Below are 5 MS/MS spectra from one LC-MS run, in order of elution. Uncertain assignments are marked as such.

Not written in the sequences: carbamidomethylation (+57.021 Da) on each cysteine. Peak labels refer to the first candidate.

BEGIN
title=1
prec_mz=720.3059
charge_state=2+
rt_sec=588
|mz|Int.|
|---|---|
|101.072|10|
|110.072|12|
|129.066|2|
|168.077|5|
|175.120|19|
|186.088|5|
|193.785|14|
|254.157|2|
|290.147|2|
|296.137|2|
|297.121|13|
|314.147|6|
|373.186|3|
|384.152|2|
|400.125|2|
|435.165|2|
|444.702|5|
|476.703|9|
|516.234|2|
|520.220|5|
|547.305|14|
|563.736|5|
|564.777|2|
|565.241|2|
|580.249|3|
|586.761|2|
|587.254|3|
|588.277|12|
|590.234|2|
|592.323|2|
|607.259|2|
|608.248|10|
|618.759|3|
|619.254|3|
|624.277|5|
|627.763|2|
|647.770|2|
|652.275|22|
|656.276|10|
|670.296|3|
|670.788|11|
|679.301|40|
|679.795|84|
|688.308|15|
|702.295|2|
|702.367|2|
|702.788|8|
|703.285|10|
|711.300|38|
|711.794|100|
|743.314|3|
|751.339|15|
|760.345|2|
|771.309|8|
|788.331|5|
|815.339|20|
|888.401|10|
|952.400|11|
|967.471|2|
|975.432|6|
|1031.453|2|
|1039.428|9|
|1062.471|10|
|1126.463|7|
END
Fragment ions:
101.07	a1
110.07	immonium H
168.08	b2-H2O
175.12	y1
186.09	b2
290.15	y2
296.14	b3-H2O
297.12	b3-NH3
314.15	b3
373.19	y3-CH4SO
384.15	b4-NH3
444.70	y7-CH4SO++
476.70	y7++
520.22	y8++
563.74	y9++
565.24	y4
588.28	y5-CH4SO
607.26	b6-H2O
608.25	b6-NH3
618.76	y10-H2O++
619.25	y10-NH3++
624.28	y11-CH4SO++
627.76	y10++
652.28	y5
656.28	y11++
688.31	precursor-CH4SO++
711.30	precursor-H2O++
711.79	precursor-NH3++
751.34	y6-CH4SO
760.35	a7
771.31	b7-NH3
788.33	b7
815.34	y6
888.40	y7-CH4SO
952.40	y7
975.43	y8-CH4SO
1039.43	y8
1062.47	y9-CH4SO
1126.46	y9
Call: QGQSSHYSQM[Oxidation]DR (confident)
Matched intensity: 66%
Bond coverage: 10 of 11
Observed mass: 1438.597 Da

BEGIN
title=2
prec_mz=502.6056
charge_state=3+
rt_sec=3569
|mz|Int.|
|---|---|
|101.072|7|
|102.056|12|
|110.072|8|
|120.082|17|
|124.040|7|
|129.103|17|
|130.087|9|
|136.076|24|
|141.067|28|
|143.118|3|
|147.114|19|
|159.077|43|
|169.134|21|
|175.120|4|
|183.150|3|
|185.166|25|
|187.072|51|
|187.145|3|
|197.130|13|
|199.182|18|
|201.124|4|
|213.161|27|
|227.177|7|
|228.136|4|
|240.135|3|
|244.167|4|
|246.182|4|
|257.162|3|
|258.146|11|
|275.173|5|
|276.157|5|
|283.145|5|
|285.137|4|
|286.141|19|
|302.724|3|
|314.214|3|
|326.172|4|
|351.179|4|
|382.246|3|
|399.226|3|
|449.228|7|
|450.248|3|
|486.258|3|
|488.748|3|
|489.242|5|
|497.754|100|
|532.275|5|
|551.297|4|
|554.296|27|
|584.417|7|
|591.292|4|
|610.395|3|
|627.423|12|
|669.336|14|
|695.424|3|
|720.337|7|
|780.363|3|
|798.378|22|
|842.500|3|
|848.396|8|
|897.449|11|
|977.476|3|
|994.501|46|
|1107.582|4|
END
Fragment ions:
101.07	immonium Q
102.06	immonium E
110.07	immonium H
129.10	y1-H2O
130.09	y1-NH3
147.11	y1
159.08	a2
169.13	PV-CO internal
185.17	VL-CO internal
187.07	b2
197.13	PV internal
199.18	LL-CO internal
213.16	VL internal
227.18	LL internal
257.16	y2-H2O
258.15	a3
275.17	y2
286.14	b3
326.17	PVE internal
399.23	b4
449.23	y7++
488.75	y8-H2O++
489.24	y8-NH3++
497.75	y8++
532.28	y4
554.30	y9++
591.29	PVEHQ internal
669.34	y5
720.34	PVEHQQ[Deamidated] internal
780.36	y6-H2O
798.38	y6
897.45	y7
977.48	y8-NH3
994.50	y8
1107.58	y9
Call: GEVLLPVEHQQ[Deamidated]QK (tentative) or GEVLLPVEHQ[Deamidated]QQK (tentative) or GEVLLPVEHQQQ[Deamidated]K (doubtful)
Same sequence; the site is what is uncertain.
Observed mass: 1504.795 Da

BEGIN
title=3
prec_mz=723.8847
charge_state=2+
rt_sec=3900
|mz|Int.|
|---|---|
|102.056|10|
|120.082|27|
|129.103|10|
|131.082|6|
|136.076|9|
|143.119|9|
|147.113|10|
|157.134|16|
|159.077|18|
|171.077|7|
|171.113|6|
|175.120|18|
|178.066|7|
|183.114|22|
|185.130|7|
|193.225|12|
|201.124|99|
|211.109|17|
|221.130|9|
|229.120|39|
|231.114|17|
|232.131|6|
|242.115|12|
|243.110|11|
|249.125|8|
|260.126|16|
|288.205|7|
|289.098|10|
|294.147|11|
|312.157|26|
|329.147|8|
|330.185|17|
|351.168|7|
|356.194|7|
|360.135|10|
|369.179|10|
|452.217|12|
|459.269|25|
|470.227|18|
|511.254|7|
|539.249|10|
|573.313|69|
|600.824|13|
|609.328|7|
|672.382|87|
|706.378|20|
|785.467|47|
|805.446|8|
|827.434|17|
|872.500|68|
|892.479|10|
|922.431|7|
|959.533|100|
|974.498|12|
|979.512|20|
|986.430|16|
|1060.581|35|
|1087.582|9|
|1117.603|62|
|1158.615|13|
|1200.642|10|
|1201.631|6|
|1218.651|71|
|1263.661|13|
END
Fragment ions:
102.06	a1
131.08	TG-CO internal
159.08	TG internal
175.12	y1
201.12	a2
211.11	b2-H2O
229.12	b2
242.12	TGT-H2O internal
260.13	TGT internal
288.21	y2
312.16	b3-H2O
369.18	b4-H2O
459.27	y4
470.23	b5-H2O
573.31	y5
600.82	y12-H2O++
672.38	y6
785.47	y7
872.50	y8
959.53	y9
1060.58	y10
1117.60	y11
1200.64	y12-H2O
1201.63	y12-NH3
1218.65	y12
Call: EVTGTSSLVNGNLR (confident)
Matched intensity: 67%
Bond coverage: 11 of 13
Observed mass: 1445.755 Da

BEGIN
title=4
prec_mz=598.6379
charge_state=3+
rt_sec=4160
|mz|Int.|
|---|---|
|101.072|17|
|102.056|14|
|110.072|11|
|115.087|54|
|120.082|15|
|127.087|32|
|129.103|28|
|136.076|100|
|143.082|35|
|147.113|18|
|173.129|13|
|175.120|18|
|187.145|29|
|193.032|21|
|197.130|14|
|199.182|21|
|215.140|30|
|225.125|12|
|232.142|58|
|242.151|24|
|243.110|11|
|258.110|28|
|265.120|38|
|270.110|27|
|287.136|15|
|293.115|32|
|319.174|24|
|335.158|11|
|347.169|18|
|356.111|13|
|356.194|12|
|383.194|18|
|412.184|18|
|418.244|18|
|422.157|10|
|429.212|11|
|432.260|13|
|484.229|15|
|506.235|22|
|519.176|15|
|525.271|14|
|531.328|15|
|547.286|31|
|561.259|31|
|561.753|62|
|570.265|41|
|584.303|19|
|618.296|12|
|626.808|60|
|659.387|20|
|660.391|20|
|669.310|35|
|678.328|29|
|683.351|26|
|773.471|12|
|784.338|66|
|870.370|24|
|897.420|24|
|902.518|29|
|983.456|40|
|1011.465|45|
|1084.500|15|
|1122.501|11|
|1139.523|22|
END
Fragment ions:
101.07	immonium Q
110.07	immonium H
175.12	y1
232.14	y2
335.16	y6++
347.17	y3
356.19	IQN internal
412.18	b4-NH3
429.21	b4
484.23	y4
506.24	y9++
525.27	b5-NH3
561.26	y10-H2O++
561.75	y10-NH3++
570.27	y10++
618.30	y11-NH3++
626.81	y11++
669.31	y6
683.35	y12++
784.34	y7
897.42	y8
1011.47	y9
1122.50	y10-NH3
1139.52	y10
Call: [Carbamyl]-AADKLIQNLDANHDGR (fairly confident) or AADK[Carbamyl]LIQNLDANHDGR (doubtful)
Same sequence; the site is what is uncertain.
Matched intensity: 40%
Bond coverage: 11 of 15
Observed mass: 1792.892 Da

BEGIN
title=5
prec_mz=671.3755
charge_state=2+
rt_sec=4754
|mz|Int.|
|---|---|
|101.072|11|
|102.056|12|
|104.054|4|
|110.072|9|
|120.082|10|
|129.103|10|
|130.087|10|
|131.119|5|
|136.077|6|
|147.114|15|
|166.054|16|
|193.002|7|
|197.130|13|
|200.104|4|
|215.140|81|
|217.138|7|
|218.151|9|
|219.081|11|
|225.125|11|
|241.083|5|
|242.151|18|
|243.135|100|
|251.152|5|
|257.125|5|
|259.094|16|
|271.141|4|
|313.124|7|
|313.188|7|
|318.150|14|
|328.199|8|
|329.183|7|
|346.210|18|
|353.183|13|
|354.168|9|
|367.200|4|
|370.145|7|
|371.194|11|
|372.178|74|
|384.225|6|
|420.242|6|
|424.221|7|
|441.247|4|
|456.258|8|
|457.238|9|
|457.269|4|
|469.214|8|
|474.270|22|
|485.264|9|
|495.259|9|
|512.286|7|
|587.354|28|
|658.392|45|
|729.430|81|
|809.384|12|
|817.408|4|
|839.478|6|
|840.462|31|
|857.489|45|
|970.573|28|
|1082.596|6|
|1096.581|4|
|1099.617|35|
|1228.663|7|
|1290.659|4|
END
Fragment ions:
101.07	immonium Q
102.06	immonium E
129.10	y1-H2O
130.09	y1-NH3
147.11	y1
200.10	QA internal
215.14	a2
218.15	y2
225.13	b2-H2O
241.08	Q[Deamidated]E-H2O internal
242.15	LQ internal
243.14	b2
257.13	QQ internal
259.09	Q[Deamidated]E internal
271.14	QAA internal
313.19	LQA internal
328.20	y3-H2O
329.18	y3-NH3
346.21	y3
353.18	ELQ-H2O internal
354.17	b3-H2O
371.19	ELQ internal
372.18	b3
384.23	LQAA internal
441.25	ALQQ internal
456.26	y4-H2O
457.27	a4
474.27	y4
485.26	b4
587.35	y5
658.39	y6
729.43	y7
840.46	y8-NH3
857.49	y8
970.57	y9
1082.60	y10-NH3
1099.62	y10
1228.66	y11
Call: LQ[Deamidated]ELQAALQQAK (confident)
Matched intensity: 80%
Bond coverage: 11 of 11
Observed mass: 1340.736 Da

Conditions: The biological source of the sample is Homo sapiens. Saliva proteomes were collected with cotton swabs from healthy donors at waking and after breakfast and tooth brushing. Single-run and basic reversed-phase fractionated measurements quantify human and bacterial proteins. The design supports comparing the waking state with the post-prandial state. Conditions of this sample: material: saliva; clinical group: healthy. Proteins were digested with trypsin. Dissociation method: HCD.